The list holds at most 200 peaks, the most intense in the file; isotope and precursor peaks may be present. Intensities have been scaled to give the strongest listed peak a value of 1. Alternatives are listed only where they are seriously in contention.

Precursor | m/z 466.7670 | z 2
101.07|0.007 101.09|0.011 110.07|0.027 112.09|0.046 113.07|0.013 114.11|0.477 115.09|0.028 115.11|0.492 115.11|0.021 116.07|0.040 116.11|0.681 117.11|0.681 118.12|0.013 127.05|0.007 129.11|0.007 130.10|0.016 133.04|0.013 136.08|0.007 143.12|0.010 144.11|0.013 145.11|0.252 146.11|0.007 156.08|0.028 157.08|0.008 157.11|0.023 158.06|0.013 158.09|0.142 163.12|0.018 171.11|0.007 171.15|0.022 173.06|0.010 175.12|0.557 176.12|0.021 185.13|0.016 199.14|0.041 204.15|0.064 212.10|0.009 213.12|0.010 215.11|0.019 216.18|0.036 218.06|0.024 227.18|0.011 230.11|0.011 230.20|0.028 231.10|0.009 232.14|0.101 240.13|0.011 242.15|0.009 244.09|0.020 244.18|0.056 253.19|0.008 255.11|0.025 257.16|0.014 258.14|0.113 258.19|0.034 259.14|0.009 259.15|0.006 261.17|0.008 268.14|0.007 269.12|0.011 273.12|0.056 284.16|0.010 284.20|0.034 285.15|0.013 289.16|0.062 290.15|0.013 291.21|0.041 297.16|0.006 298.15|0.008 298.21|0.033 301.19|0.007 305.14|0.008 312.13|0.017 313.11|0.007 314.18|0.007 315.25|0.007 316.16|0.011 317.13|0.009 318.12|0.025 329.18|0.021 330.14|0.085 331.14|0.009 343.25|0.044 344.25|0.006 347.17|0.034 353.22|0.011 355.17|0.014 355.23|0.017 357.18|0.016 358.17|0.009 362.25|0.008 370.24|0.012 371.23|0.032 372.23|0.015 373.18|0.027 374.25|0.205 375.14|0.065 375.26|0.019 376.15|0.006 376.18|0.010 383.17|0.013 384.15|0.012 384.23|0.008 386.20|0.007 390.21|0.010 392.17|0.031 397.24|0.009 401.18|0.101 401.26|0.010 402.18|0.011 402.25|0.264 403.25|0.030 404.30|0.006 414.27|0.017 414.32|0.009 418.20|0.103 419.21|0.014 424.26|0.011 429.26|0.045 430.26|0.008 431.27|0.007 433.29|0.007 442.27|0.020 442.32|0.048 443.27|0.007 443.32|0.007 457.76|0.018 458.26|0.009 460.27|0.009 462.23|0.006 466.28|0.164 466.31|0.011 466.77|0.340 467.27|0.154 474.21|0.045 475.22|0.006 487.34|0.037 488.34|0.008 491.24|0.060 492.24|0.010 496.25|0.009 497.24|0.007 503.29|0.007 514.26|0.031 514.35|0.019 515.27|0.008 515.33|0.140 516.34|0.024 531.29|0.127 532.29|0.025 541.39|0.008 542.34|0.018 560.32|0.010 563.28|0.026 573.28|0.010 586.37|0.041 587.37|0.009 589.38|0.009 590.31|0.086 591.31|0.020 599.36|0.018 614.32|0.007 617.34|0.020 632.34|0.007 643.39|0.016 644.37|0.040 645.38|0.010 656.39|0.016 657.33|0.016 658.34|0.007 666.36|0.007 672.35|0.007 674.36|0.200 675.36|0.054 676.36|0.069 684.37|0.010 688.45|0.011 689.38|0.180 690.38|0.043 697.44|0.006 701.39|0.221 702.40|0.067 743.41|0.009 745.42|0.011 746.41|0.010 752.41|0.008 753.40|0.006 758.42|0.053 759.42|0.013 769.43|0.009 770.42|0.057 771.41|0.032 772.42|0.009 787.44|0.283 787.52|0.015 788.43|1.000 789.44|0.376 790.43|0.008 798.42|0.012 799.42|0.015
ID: (+144.10)-SGLLAGDR
Match confidence: confident
Alternatives: none close
Modified residues: an iTRAQ 4-plex tag on the N-terminus
Elemental formula: C36[13C]3H69N12[15N]O13
Mass error: -1.5 ppm
Share of listed intensity explained: 57%
Backbone bonds with an ion: 7 of 7
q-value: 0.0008
Measured neutral mass: 931.519 Da
Order taken from the database: none
Peak assignments: 175.12 [y1+ +R]; 290.15 [y2+ +D]; 347.17 [y3+ +G]; 418.20 [y4+ +A]; 531.29 [y5+ +L]; 644.37 [y6+ +L]; 701.39 [y7+ +G]; 232.14 [b1+ +(+144.10)-S]; 289.16 [b2+ +G]; 402.25 [b3+ +L]; 515.33 [b4+ +L]; 586.37 [b5+ +A]; 643.39 [b6+ +G]; 758.42 [b7+ +D]; 157.11 [y1-H2O+]; 158.09 [y1-NH3+]; 273.12 [y2-NH3+]; 330.14 [y3-NH3+]; 401.18 [y4-NH3+]; 514.26 [y5-NH3+]; 684.37 [y7-NH3+]; 384.23 [b3-H2O+]; 204.15 [a1+]; 261.17 [a2+]; 374.25 [a3+]; 487.34 [a4+]; 457.76 [prec-H2O++]; 466.77 [prec++]; 242.15 [int LAG]; 244.09 [int AGD]; 284.20 [int GLL]; 298.21 [int LLA]; 355.23 [int GLLA]; 357.18 [int LAGD]; 112.09 [immonium R-NH3]; 129.11 [immonium R]; 145.11 [tag ion]; 114.11 [reporter]; 115.11 [reporter]; 115.11 [reporter]; 116.11 [reporter]; 117.11 [reporter]; 118.12 [reporter M+1]; 146.11 [tag ion M+1]; 176.12 [y1+ M+1]; 331.14 [y3-NH3+ M+1]; 375.26 [a3+ M+1]; 402.18 [y4-NH3+ M+1]; 403.25 [b3+ M+1]; 419.21 [y4+ M+1]; 458.26 [prec-H2O++ M+1]; 467.27 [prec++ M+1]; 488.34 [a4+ M+1]; 515.27 [y5-NH3+ M+1]; 516.34 [b4+ M+1]; 532.29 [y5+ M+1]; 587.37 [b5+ M+1]; 645.38 [y6+ M+1]; 702.40 [y7+ M+1]; 759.42 [b7+ M+1]

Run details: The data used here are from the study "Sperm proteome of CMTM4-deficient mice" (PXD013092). This sample is of Mus musculus origin. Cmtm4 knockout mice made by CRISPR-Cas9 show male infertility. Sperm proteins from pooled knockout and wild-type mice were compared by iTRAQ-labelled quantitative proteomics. Sample details: material: sperm; itraq mix: Cmtm4 knockout and wild type. The sample was digested using trypsin. Which instrument? Q Exactive.